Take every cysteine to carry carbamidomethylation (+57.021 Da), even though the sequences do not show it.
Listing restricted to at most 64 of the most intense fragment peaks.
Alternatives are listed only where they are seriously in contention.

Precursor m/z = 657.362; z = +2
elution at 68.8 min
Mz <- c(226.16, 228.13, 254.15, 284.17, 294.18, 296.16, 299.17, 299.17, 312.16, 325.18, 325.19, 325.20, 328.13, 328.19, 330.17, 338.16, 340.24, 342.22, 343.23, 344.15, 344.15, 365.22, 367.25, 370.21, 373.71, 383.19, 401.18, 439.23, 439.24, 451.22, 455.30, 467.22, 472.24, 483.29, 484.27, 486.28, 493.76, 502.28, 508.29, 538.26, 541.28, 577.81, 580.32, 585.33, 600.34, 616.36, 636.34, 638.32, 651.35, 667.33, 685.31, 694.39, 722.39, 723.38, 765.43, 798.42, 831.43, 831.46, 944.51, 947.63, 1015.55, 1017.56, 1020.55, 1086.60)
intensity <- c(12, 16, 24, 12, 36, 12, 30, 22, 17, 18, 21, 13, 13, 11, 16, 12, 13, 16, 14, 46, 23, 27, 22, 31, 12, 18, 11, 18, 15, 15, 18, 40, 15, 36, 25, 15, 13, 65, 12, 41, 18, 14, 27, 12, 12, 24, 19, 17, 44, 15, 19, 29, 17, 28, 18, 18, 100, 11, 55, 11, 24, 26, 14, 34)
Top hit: GGLAALSELHAFK (almost certain)
Modified residues: none; Elemental formula: C60H96N16O17; Monoisotopic mass: 1312.7139 Da; Cleavages seen: 8 of 12; Neutral mass: 1312.709 Da
Peak labels: b3+ = 228.13 | y2+ = 294.18 | b4+ = 299.17 | a5+ = 342.22 | y3+ = 365.22 | b5+ = 370.21 | a6+ = 455.30 | internal SELH = 467.22 | b6+ = 483.29 | y4-H2O+ = 484.27 | y4+ = 502.28 | y9++ = 508.29 | y11++ = 600.34 | y7+ = 831.43 | y8+ = 944.51 | y9+ = 1015.55 | b11+ = 1020.55 | y10+ = 1086.60

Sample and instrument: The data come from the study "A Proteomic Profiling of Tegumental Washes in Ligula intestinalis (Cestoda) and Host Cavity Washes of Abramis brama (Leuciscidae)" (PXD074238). The study characterises the host–parasite interface between Ligula intestinalis plerocercoids and their fish host, the common bream. Proteomes of tegumental washes from the parasite surface and of body cavity washes from infected and uninfected bream were compared, with each sample run in duplicate. Protease used: trypsin. Recorded on timsTOF Pro.